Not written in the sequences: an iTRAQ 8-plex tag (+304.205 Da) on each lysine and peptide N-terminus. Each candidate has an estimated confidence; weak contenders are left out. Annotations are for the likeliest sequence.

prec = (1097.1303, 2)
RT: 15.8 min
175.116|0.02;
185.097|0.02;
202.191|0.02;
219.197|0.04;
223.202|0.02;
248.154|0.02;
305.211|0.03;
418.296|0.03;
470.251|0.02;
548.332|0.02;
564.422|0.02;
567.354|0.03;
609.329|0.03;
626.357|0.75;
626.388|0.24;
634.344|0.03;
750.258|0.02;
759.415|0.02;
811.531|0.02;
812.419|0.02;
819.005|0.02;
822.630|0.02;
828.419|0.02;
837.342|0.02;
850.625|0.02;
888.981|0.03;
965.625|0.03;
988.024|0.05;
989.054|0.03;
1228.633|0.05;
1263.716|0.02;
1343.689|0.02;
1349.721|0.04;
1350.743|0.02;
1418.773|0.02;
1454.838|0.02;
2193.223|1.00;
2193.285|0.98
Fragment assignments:
- 175.116: y1
- 626.357: y6
- 828.419: y8
- 1228.633: y12
- 1343.689: y13
- 418.296: b1
- 965.625: b3
- 609.329: y6-NH3
- 305.211: cleaved tag
Peptide matches: {"IKDTVISSDPPVSAR": "fairly confident"}
Modifications: only the fixed ones
Calculated mass: 2192.2626 Da
Mass error: -7.5 ppm
Matched intensity: 26%
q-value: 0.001
Protein: Alpha/beta hydrolase fold-3 domain-containing protein (Ahy_B10g103163, A0A444X3C5)
Protein positions: 48-62
Measured neutral mass: 2192.246 Da
Order not fixed by the main ion series: T4-S7, S8-D9, P10-A14

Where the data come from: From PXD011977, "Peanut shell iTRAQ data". The sample originates from Arachis hypogaea. Proteolysis was carried out with trypsin. The instrument used was TripleTOF 5600.